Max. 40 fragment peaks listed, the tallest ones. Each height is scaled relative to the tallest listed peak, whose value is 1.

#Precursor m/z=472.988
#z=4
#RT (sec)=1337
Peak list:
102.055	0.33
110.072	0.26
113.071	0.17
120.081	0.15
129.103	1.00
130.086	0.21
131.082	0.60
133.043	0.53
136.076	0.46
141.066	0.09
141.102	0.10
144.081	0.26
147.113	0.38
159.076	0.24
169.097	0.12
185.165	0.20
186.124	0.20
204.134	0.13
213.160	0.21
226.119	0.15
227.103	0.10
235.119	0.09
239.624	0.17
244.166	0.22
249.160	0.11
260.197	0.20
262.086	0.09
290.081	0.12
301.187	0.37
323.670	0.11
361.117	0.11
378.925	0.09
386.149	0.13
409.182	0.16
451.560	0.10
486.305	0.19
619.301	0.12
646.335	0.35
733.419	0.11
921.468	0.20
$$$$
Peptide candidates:
* ASGTKLPEC[Carbamidomethyl]EAVC[Carbamidomethyl]GK[Carbamidomethyl]PK (speculative)
Observed mass: 1887.923 Da
Peak identities: 129.103 [y1-H2O+] | 131.082 [a2+] | 133.043 [Imm-C(cam)] | 147.113 [y1+] | 646.335 [y5+] | 102.055 [Imm-E] | 159.076 [b2+] | 244.166 [y2+] | 130.086 [y1-NH3+] | 486.305 [y4+] | 361.117 [int. C[Carbamidomethyl]EA] | 323.670 [y5++] | 141.066 [b2-H2O+]

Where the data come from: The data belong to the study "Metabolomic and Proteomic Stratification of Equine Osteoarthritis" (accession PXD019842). Sample origin: Equus caballus. Recorded for this sample: material: synovial fluid; extract: native (no depletion). The proteins underwent trypsin digestion. The measurements were made on Q Exactive.